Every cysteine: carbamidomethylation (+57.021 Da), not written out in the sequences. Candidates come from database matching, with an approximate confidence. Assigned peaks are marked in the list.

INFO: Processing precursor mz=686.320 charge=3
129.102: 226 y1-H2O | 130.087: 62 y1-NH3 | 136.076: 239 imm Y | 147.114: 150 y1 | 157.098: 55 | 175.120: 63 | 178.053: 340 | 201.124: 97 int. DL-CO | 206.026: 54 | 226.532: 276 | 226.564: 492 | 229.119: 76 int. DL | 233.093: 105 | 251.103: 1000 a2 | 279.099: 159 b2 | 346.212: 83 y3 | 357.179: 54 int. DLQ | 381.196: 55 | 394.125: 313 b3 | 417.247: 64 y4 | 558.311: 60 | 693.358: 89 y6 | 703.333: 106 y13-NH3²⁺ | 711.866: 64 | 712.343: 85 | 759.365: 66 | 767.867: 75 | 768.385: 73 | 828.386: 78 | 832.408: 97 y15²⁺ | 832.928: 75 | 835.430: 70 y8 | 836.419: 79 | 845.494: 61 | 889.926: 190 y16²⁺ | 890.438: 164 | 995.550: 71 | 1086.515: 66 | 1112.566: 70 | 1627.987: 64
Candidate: DYDLQQESDKAAFEAAQK
Confidence: 90%
Other possibilities: none
PTMs: none
Molecular formula: C88H133N23O34
Share of listed intensity explained: 54%
Bonds covered: 7 of 17
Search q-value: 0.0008
Source protein: Eukaryotic translation initiation factor 3 subunit A (TIF32, S8FHL2)
Location: 715-732
Order not shown by the fragments: D1-Y2, L4-K10, F13-E14, A16-Q17

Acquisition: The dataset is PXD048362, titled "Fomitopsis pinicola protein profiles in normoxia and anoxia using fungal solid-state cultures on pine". Species sampled: Fomitopsis pinicola. Proteins were subjected to digestion with trypsin. Instrument = Orbitrap Exploris 480.